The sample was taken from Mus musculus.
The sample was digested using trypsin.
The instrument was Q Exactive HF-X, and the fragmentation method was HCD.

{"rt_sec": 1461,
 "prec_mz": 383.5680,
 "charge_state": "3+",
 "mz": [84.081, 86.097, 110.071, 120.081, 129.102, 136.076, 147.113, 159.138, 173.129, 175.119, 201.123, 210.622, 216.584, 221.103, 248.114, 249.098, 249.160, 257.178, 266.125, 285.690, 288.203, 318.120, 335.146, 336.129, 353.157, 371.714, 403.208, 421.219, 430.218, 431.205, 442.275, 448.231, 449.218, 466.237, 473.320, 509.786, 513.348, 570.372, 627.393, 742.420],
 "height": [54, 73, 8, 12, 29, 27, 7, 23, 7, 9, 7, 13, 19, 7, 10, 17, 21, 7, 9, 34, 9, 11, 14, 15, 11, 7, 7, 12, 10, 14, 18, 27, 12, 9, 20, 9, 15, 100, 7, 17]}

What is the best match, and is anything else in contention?
QHSILPARVK (confident)

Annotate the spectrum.
y5 570.37
imm L/I 86.10
imm K-NH3 84.08
y5++ 285.69
y1-H2O 129.10
b4-H2O 448.23
y4 473.32
b2-NH3 249.10
b3-NH3 336.13
b3-H2O 335.15
b4-NH3 449.22
b3 353.16
b2-H2O 248.11
b2 266.13
b4 466.24
imm H 110.07
y1 147.11
int. SI-CO 173.13
int. SI 201.12

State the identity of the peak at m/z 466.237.
m/z 466.237 is b4: the first 4 residues (QHSI), charge 1+.

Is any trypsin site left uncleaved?
Yes: after R8 (1 in all).

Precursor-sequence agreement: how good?
Using the theoretical m/z of 383.5681, one obtains an error of -0.4 ppm.